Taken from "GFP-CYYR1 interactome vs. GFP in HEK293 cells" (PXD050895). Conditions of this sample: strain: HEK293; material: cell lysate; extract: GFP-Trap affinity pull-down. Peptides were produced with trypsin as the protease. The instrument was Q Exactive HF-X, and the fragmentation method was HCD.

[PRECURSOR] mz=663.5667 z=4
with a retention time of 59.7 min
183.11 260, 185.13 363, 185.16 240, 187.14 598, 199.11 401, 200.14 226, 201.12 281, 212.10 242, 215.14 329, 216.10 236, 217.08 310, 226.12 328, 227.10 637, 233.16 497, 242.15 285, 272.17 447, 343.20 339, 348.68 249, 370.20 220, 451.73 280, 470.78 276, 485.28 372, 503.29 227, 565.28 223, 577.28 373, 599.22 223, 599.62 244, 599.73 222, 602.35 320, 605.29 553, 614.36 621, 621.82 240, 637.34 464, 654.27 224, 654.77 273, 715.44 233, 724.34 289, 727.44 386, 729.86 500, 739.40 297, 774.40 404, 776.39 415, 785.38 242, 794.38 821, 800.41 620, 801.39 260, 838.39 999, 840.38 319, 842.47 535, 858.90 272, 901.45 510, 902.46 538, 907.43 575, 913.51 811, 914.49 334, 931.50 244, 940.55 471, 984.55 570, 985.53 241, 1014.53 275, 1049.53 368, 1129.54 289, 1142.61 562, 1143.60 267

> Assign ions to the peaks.
y(5) (637.34) | y(6) +Y (800.41) | y(7) +T (901.45) | y(8) +L (1014.53) | y(9) +D (1129.54) | y(9)²⁺ (565.28) | y(10)²⁺ +L (621.82) | y(12)²⁺ +SE (729.86) | y(13)²⁺ +E (794.38) | y(14)²⁺ +E (858.90) | y(15)²⁺ +P (907.43) | y(15)³⁺ (605.29) | b(5) (577.28) | b(6) +F (724.34) | b(7) +N (838.39) | y(13)-H2O²⁺ (785.38) | y(7) isotope (902.46)

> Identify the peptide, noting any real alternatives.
{"KPGM[Oxidation]FFNPEESELDLTYGNRYK": "very high, 98%"}
Likely also present: ALGTAADLGTLAPR, charge 2, m/z 663.87; its peaks: b(2) (185.13) | b(3) (242.15) | y(2) (272.17) | y(6) (614.36) | y(7) (727.44) | y(8) (842.47) | y(9) (913.51) | y(10) (984.55) | y(12) (1142.61)